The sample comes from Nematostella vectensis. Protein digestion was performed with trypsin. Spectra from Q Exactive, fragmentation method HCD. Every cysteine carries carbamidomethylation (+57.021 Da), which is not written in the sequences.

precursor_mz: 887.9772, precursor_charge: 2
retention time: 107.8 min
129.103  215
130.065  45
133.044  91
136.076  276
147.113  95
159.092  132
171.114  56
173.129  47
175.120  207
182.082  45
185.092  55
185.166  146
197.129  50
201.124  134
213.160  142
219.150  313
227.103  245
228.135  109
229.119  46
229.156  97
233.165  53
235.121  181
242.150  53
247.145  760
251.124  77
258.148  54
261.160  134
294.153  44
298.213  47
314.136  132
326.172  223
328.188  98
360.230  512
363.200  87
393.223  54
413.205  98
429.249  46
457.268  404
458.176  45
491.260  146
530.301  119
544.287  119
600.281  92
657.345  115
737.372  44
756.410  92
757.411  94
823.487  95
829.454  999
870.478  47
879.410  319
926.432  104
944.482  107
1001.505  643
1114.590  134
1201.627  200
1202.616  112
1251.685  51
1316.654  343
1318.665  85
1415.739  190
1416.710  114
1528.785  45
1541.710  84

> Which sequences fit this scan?
VFLVDSIGDPQLQTSR
Conf.: 99%

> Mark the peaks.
{"y1": 175.120, "y3": 363.200, "y4": 491.260, "y7": 829.454, "y8": 944.482, "y9": 1001.505, "y10": 1114.590, "y11": 1201.627, "y12": 1316.654, "b2": 247.145, "b3": 360.230, "a2": 219.150, "internal IG": 171.114, "internal SI-CO": 173.129, "internal LV-CO": 185.166, "internal SI": 201.124, "internal LV": 213.160, "internal FL-CO": 233.165, "internal QL": 242.150, "internal SIG": 258.148, "internal FL": 261.160, "internal LVD": 328.188}

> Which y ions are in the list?
y1, y3, y4, y7, y8, y9, y10, y11 and y12.

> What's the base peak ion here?
mz=829.454; ion=y7; description=the last 7 residues (PQLQTSR), charge 1+

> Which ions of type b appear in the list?
b2 and b3.